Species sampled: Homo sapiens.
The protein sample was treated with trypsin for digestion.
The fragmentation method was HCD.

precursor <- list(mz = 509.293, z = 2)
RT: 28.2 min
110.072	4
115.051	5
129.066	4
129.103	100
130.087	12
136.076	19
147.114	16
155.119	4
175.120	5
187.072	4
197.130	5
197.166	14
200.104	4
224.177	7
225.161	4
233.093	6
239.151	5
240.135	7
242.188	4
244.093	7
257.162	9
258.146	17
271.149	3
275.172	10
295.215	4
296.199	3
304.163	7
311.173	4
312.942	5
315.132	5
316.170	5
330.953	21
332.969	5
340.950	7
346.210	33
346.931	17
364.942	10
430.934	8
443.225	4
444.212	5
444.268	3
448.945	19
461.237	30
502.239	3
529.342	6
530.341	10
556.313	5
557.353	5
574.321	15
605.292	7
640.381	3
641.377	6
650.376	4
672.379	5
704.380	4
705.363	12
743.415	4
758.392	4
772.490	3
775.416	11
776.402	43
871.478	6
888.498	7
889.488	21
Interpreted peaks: 129.103: y(1)-H2O, 776.402: y(7), 346.210: y(3), 461.237: y(4), 889.488: y(8), 258.146: y(2)-NH3, 147.114: y(1), 574.321: y(5), 130.087: y(1)-NH3, 705.363: y(6), 275.172: y(2), 257.162: y(2)-H2O, 224.177: b(2)-H2O, 871.478: b(8), 316.170: int. LAM, 557.353: b(5), 315.132: int. N(+0.98)AQ, 672.379: b(6), 444.212: y(4)-NH3, 225.161: b(2)-NH3, 443.225: y(4)-H2O, 743.415: b(7), 242.188: b(2), 295.215: b(3)-H2O, 444.268: b(4), 296.199: b(3)-NH3
Likeliest peptide: KLAMLN(+0.98)AQK
ID confidence: high
Mods: deamidation on N6
Elemental formula: C44H80N12O13S
Monoisotopic mass: 1016.5689 Da
Precursor neutral mass: 1016.571 Da
Order not fixed by the main ion series: none